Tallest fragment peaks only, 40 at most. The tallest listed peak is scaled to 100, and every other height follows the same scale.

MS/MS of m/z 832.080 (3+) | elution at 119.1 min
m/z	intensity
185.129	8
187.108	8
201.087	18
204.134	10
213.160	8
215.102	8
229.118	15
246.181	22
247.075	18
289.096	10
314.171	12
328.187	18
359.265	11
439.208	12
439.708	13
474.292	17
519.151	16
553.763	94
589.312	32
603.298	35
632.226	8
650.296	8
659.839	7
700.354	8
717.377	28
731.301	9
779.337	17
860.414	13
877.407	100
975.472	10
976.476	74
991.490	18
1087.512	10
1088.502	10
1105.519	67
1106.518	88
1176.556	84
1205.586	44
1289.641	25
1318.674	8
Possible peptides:
1. MDFKQEVLDVLAEVC(+57.02)QDDIVK (0.99)
Mods: carbamidomethylation on C15
Elemental formula: C108H176N26O37S2
Matched intensity: 92%
Bond coverage: 15 of 20
Taxon: Bacillus subtilis
Order taken from the database: M1-D2, F3-Q5, Q16-D17, V20-K21
What each peak is:
185.129	8	internal LA
187.108	8	internal DV-28
201.087	18	internal AE
204.134	10	?
213.160	8	internal VL
215.102	8	internal DV
229.118	15	internal EV
246.181	22	y2
247.075	18	b2
289.096	10	internal C(+57.02)Q
314.171	12	internal LAE
328.187	18	internal VLD
359.265	11	y3
439.208	12	y7^2
439.708	13	b7^2
474.292	17	y4
519.151	16	internal C(+57.02)QDD
553.763	94	b9^2
589.312	32	?
603.298	35	b10^2
632.226	8	?
650.296	8	b5
659.839	7	b11^2
700.354	8	y6-17
717.377	28	y6
731.301	9	?
779.337	17	b6
860.414	13	?
877.407	100	y7
975.472	10	?
976.476	74	y8
991.490	18	b8
1087.512	10	y9-18
1088.502	10	b9-18
1105.519	67	y9
1106.518	88	b9
1176.556	84	y10
1205.586	44	b10
1289.641	25	y11
1318.674	8	b11

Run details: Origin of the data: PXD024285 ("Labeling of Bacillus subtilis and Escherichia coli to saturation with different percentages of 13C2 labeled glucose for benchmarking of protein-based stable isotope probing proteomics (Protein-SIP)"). The study's record names Escherichia coli and Bacillus subtilis subsp. subtilis 6051-HGW. Sample conditions: strain: ATCC 6051; material: cells; medium: Bacillus minimal medium with glucose; treatment: glucose-2-13C labeling; dose: 0% 13C2 glucose (natural abundance). Proteins were subjected to digestion with trypsin. The measurements used Q Exactive Plus as the mass spectrometer and HCD for fragmentation.